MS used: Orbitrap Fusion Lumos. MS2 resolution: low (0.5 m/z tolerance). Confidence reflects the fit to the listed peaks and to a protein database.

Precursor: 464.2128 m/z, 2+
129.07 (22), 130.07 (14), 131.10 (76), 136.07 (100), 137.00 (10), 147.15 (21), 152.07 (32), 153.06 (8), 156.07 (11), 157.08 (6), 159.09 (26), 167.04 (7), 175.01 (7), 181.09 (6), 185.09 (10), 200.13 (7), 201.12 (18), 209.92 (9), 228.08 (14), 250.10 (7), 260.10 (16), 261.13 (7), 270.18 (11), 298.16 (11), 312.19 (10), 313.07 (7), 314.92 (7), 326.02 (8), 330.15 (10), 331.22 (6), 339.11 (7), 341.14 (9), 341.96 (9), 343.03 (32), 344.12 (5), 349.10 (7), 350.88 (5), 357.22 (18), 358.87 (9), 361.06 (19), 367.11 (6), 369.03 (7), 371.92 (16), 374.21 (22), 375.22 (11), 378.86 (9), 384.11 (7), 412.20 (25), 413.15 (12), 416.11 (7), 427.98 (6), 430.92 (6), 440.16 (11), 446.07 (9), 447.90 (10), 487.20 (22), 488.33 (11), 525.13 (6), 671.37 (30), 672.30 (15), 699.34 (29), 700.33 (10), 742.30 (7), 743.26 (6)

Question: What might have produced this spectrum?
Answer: SAS(+79.97)DINLK [95%]

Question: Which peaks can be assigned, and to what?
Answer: 147.15 [y1], 260.10 [y2], 374.21 [y3], 487.20 [y4], 159.09 [b2], 326.02 [b3], 129.07 [y1-H2O], 357.22 [y3-NH3], 671.37 [y6-H3PO4], 742.30 [y7-H3PO4], 228.08 [b3-H3PO4], 343.03 [b4-H3PO4], 131.10 [a2], 298.16 [a3], 672.30 [y6-H3PO4 isotope]

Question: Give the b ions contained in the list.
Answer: b2 and b3.

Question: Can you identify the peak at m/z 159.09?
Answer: The peak at m/z 159.09 belongs to b2, i.e. the first 2 residues (SA), charge 1+.

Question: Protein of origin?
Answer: SH3 and multiple ankyrin repeat domains protein 3 (Shank3, Q4ACU6), residues 373 to 380.